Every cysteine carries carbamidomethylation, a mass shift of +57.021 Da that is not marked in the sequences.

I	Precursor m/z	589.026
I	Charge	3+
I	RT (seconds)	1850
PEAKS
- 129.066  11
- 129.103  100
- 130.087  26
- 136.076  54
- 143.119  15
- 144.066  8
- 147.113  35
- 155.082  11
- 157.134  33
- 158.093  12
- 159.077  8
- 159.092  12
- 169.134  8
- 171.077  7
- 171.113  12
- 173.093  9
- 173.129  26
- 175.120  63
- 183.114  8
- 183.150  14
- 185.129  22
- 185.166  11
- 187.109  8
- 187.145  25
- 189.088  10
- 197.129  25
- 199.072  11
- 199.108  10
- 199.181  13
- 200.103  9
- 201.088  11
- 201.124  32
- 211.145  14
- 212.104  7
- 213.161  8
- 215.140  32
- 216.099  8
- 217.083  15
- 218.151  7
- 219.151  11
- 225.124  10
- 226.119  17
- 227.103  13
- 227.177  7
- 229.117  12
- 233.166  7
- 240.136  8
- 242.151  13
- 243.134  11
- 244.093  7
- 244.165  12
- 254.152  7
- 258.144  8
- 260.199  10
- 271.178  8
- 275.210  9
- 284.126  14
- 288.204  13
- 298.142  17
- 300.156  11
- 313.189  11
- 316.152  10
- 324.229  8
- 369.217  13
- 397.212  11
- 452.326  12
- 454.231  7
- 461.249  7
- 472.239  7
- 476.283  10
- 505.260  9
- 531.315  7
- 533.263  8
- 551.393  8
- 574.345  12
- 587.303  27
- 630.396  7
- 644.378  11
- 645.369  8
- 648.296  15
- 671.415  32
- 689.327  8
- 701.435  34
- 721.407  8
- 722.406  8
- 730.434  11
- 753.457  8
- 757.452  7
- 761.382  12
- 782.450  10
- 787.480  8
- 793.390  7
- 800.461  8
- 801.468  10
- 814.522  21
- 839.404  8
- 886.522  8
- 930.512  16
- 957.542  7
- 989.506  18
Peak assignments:
- y1, 147.113
- y2, 275.210
- y6, 671.415
- y7, 800.461
- b2, 217.083
- b3, 316.152
- b7, 753.457
- y1-H2O, 129.103
- y1-NH3, 130.087
- y7-H2O, 782.450
- b2-H2O, 199.072
- b3-H2O, 298.142
- b4-H2O, 397.212
- b15-NH3 2+, 801.468
- a2, 189.088
Putative peptide: DTVVKPLLVEPEGIKK
Certainty: 99%
Molecular formula: C81H141N19O24
Theoretical neutral mass: 1764.0397 Da
Share of listed intensity explained: 22%
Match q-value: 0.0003
Observed mass: 1764.056 Da
Order taken from the database: D1-T2, V4-L7, L8-V9, P11-I14

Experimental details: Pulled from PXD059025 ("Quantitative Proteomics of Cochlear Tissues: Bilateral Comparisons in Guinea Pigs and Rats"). The study's record names Rattus norvegicus and Cavia porcellus. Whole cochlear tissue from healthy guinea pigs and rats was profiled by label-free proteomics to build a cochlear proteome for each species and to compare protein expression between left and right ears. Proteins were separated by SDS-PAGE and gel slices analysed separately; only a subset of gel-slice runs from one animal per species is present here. Recorded for this sample: run type: fraction series; material: cochlea (whole tissue); health: healthy; extract: SDS-PAGE in-gel trypsin digest; fraction: gel slice 2. Cleaved with trypsin. Run on Q Exactive, fragmented with HCD.